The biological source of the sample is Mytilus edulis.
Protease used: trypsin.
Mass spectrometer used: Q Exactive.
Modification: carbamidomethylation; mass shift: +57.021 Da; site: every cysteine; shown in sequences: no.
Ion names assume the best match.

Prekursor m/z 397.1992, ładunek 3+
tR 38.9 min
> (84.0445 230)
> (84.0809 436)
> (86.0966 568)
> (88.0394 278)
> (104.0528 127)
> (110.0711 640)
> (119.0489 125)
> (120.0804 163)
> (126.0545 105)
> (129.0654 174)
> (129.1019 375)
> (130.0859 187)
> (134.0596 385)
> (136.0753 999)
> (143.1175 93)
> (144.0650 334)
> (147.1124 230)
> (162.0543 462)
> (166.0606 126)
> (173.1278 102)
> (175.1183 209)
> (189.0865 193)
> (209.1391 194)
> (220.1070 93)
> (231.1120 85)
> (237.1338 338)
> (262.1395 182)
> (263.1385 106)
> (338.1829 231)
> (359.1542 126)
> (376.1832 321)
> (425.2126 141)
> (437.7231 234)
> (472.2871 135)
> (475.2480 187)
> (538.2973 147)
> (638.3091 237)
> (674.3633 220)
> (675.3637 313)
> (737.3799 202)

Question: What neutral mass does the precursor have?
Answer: 1188.576 Da, which is the difference m/z − 1.00728 multiplied by 3.

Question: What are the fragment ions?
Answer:
147.1124 y1
262.1395 y2
376.1832 y3
475.2480 y4
638.3091 y5
737.3799 y6
437.7231 y7++
129.1019 y1-H2O
130.0859 y1-NH3
359.1542 y3-NH3
88.0394 a1
189.0865 a2
209.1391 internal-VH-CO
237.1338 internal-VH
263.1385 internal-VY
338.1829 internal-TVH
84.0809 imm K-NH3
110.0711 imm H
136.0753 imm Y

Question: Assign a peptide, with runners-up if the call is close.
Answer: DTVHVYVNDK [very high, 99%]

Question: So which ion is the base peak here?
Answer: m/z 136.0753 corresponds to imm Y, i.e. the immonium ion of tyrosine.